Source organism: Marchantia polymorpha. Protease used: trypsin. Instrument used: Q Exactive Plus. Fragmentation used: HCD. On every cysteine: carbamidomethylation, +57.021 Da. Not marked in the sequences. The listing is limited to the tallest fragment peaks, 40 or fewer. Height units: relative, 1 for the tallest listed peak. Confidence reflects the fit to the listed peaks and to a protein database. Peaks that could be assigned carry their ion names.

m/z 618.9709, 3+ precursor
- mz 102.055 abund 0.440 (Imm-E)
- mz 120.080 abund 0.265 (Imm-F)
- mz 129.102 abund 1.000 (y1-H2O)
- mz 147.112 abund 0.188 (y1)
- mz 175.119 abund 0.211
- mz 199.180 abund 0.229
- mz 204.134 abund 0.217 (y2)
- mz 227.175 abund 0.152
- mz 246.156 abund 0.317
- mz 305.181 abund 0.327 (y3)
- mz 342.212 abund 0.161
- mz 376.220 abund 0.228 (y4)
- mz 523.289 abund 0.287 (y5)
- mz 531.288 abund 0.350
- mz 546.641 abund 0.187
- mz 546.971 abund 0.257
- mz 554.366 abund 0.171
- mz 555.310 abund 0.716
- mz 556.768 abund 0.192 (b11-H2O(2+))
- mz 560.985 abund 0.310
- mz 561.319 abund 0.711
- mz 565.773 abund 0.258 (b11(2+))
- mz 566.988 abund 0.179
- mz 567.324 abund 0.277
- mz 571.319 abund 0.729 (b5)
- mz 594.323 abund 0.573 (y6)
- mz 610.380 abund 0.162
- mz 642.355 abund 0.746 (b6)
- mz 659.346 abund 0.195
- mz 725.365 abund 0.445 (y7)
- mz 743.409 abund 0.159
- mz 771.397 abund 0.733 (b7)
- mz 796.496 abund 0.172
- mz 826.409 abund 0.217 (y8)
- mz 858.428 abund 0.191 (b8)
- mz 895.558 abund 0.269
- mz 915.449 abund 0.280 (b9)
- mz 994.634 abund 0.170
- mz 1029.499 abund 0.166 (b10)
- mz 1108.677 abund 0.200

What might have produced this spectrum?
RAITEAESGNTMAFATGK
Estimated confidence: 99%

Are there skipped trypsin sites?
Yes, 1: after R1.

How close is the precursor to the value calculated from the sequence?
The m/z should be 618.9720 in theory, so the error is -1.8 ppm.

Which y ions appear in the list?
y1, y2, y3, y4, y5, y6, y7 and y8.

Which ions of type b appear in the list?
b5, b6, b7, b8, b9, b10 and b11.